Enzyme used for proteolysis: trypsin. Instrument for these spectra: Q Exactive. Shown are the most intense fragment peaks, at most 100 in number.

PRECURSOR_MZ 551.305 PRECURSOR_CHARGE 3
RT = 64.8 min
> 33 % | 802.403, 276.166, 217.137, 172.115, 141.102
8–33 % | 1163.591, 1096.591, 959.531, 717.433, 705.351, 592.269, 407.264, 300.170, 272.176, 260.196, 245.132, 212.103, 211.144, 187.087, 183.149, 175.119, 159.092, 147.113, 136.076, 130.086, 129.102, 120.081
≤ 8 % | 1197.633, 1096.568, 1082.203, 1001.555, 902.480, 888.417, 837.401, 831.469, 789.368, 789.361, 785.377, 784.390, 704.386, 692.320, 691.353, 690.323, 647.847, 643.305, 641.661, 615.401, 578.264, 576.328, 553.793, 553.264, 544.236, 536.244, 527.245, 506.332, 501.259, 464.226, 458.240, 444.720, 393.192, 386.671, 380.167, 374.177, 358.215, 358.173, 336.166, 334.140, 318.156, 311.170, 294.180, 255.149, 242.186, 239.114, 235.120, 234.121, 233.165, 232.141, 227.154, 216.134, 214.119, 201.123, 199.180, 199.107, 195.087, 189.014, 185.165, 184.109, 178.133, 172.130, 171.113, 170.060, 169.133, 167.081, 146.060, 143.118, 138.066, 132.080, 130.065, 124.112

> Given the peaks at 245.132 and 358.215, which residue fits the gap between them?
Gap: 113.083 | Match: leucine or isoleucine (L/I) | Residue mass: 113.084

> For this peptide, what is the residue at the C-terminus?
K, that is, lysine.

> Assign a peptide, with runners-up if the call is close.
#1 MLLPTHGANPNVFLK - secure

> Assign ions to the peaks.
imm. F = 120.081, y1-18 = 129.102, y1-17 = 130.086, y1 = 147.113, a2 = 217.137, y2-18 = 242.186, b2 = 245.132, y2 = 260.196, internal-PNV = 311.170, internal-PTH-18 = 318.156, internal-PTH = 336.166, b3 = 358.215, internal-HGAN = 380.167, y3 = 407.264, internal-PNVF = 458.240, internal-PTHGA = 464.226, y4 = 506.332, internal-PTHGAN = 578.264, y12(2+) = 647.847, y13(2+) = 704.386, y6 = 717.433, y7 = 831.469, y9 = 959.531, y10 = 1096.591, y11 = 1197.633

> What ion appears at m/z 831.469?
The peak at m/z 831.469 belongs to y7, i.e. the last 7 residues (NPNVFLK), charge 1+.

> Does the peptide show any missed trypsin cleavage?
No missed cleavages.

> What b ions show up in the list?
b2 and b3.